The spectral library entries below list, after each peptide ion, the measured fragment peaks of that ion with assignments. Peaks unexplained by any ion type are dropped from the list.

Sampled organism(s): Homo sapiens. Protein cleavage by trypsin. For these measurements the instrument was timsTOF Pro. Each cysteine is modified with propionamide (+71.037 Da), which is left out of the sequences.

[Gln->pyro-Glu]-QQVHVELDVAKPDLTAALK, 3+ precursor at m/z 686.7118
```
476.223|0.227 [b4+]
478.793|0.127 [y9++]
563.845|0.201 [y11++]
573.989|0.065 [y16+++]
575.293|0.267 [b5+]
681.045|0.068 [prec-NH3+++]
704.338|0.194 [b6+]
791.956|0.098 [y15++]
817.413|0.088 [b7+]
828.482|1.000 [y8+]
899.964|0.056 [b17++]
932.446|0.374 [b8+]
956.586|0.066 [y9+]
1027.615|0.093 [y10+]
1031.511|0.277 [b9+]
1102.551|0.469 [b10+]
```
Estimated probability: 99%